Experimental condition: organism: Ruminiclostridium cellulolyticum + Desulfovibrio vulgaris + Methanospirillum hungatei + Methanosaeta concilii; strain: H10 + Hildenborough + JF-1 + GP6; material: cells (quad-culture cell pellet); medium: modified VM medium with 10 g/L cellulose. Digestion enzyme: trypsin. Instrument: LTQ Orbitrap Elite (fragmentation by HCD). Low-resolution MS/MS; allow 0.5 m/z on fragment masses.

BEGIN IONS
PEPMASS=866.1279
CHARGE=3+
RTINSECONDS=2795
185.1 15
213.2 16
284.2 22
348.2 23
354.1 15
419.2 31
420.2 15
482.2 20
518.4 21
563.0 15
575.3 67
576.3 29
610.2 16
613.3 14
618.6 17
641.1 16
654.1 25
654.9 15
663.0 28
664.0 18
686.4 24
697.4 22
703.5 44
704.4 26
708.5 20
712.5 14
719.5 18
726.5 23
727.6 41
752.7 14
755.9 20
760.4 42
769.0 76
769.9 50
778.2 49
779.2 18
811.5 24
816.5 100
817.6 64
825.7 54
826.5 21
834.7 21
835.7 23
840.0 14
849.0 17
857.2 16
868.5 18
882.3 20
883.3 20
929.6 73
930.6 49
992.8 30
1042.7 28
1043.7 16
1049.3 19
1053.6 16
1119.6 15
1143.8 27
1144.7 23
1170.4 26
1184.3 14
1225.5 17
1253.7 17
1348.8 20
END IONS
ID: EQNQIIRNEQAETLIIQGVAGSGK
Match probability: 99%
Could also be: none found
PTMs: none | Precursor error: +0.1 ppm | Cleavages seen: 15 of 23 | From protein: UvrD-like helicase ATP-binding domain-containing protein (Ccel_1050, B8I9F0) | Species: Ruminiclostridium cellulolyticum
Marked peaks:
mz,ion
816.5,y9
769.0,b13-18(2+)
929.6,y10
575.3,y7
817.6,y9 isotope
825.7,b14-18(2+)
778.2,b13(2+)
930.6,y10 isotope
703.5,y8
727.6,b12(2+)
419.2,y5
992.8,y19(2+)
576.3,y7 isotope
1042.7,y11
663.0,b11(2+)
1143.8,y12
704.4,y8 isotope
1170.4,y22(2+)
686.4,y8-17
348.2,y4
726.5,b6
1144.7,y12 isotope
834.7,b14(2+)
518.4,y6
708.5,b6-18
482.2,b4-18
882.3,b7 or b15-18(2+)
1049.3,y20(2+)
1253.7,b10
1043.7,y11 isotope
613.3,b5